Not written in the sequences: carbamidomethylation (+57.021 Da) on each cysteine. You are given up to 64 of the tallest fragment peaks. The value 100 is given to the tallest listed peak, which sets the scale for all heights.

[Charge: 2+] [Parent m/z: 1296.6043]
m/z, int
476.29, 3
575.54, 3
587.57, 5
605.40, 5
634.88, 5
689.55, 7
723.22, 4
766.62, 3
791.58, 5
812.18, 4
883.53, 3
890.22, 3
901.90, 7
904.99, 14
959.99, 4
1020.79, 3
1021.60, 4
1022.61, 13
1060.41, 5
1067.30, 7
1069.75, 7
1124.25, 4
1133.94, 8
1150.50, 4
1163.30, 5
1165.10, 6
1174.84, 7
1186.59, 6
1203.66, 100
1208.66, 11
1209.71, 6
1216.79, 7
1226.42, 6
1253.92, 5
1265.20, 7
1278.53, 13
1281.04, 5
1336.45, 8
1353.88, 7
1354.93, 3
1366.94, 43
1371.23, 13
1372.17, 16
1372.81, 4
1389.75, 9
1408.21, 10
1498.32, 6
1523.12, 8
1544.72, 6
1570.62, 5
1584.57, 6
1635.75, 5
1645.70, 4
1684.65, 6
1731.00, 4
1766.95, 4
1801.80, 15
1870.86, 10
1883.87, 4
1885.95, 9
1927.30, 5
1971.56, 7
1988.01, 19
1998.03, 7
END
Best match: SVSLTCM(+15.99)INGFYPSDISVEWE(+14.02)K
Confidence: 30%
Runners-up: SVSLTCM(+15.99)INGFYPSDISVE(+14.02)WEK [5%]; other [65%]
Too few site-determining ions to place the modification firmly.
Explained peaks (top candidate): y3 +WE(+14.02)K (476.29); y4 +E (605.40); y6 +SV (791.58); y10 (1203.66); y11 +Y (1366.94); b9 (1022.61); b12 +GFY (1389.75); b16 (1801.80); b18 +SV (1988.01); y10-NH3 (1186.59); b11-H2O (1208.66); b12-NH3 (1372.81); b17-H2O (1870.86)

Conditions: Taxon: Homo sapiens. Recorded for this sample: strain: MCF-7; material: cells; extract: immunoprecipitate, in-gel trypsin digest. Proteins were proteolysed with trypsin. Low-resolution MS/MS; allow 0.5 m/z on fragment masses.